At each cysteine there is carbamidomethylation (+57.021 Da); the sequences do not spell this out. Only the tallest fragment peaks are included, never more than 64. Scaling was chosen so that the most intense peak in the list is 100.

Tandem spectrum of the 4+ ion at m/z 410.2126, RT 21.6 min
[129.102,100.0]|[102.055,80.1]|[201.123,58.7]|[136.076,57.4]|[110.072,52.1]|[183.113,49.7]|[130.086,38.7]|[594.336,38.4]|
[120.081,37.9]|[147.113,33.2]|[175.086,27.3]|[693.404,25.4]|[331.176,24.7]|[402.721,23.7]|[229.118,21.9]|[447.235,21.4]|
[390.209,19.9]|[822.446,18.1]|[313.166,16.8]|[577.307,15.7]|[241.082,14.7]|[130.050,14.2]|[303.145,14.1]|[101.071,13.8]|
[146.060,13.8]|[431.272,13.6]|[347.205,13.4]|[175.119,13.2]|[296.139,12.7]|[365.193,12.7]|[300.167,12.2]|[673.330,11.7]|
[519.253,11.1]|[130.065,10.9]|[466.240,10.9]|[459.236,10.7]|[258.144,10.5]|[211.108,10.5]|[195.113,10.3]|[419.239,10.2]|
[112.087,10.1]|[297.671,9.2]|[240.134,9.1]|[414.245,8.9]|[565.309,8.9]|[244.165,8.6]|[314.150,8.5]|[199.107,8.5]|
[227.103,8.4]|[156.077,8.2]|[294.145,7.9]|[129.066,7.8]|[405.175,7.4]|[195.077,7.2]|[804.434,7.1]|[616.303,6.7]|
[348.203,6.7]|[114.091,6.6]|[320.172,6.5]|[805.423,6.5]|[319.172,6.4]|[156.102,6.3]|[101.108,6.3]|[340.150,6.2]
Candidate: KW(+15.99)QEEVEVYRQK (medium)
Neutral mass: 1636.821 Da
Peak labels: y1-H2O 129.102, E immonium 102.055, Y immonium 136.076, y1-NH3 130.086, y4 594.336, y1 147.113, y5 693.404, b2 331.176, y6-H2O^2 402.721, y6 822.446, b2-H2O 313.166, y4-NH3 577.307, Q immonium 101.071, y3 431.272, y5^2 347.205, b10-H2O^2 673.330, b3 459.236, y2-NH3 258.144, internal-VYR 419.239, R-NH3 immonium 112.087, y4^2 297.671, y3-NH3 414.245, b2-NH3 314.150, y6-H2O 804.434, y6-NH3 805.423, a1 101.108

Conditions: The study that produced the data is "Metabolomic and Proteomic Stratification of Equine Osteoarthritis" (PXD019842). Biological source: Equus caballus. Synovial fluid from horses with varying osteoarthritis severity was analysed by label-free proteomics, both native and after ProteoMiner depletion. The study aims to find protein markers that stratify osteoarthritis severity. Synovial fluid treated with hyaluronidase and filtered; native or ProteoMiner-depleted; trypsin (plus Lys-C for depleted) digestion; nanoLC Q Exactive, 60, 90 or 120 min gradients. The proteins underwent trypsin digestion. Instrument = Q Exactive.